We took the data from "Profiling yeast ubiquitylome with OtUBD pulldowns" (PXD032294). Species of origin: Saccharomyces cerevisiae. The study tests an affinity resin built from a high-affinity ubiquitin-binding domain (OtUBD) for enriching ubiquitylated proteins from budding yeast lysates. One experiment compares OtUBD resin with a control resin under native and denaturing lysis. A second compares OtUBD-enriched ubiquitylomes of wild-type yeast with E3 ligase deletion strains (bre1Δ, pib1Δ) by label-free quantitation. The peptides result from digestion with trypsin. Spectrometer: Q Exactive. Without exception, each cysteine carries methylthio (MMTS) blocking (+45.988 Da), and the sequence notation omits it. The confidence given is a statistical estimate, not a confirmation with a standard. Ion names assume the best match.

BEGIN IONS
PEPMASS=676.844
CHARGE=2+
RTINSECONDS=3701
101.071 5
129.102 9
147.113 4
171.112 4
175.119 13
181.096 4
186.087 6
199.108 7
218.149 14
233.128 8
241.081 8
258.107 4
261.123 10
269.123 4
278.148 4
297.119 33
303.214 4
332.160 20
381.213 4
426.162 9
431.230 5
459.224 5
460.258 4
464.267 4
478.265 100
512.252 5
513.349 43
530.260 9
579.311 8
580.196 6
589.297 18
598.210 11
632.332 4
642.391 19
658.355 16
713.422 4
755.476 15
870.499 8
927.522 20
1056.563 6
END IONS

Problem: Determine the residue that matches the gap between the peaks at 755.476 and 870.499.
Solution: A residue mass of 115.027, that of aspartate (D), matches the observed gap of 115.023.

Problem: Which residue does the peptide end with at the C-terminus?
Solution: It is arginine (R).

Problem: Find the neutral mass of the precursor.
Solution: A neutral mass of 1351.673 Da follows from (m/z − 1.00728) × 2.

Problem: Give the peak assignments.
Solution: y1 (175.12), y2 (303.21), y4 (513.35), y5 (642.39), y6 (755.48), y7 (870.50), y8 (927.52), y8²⁺ (464.27), y9 (1056.56), b3 (297.12), b4 (426.16), b6 (598.21), b6-H2O (580.20), a3 (269.12), internal GQ (186.09), internal QE (258.11), imm Q (101.07)

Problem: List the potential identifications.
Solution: (pyro)-QGQEGDIEPLKR
Assignment confidence: 99%

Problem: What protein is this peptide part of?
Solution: Ubiquitin carboxyl-terminal hydrolase 2 (UBP2, Q01476), residues 1258 to 1269.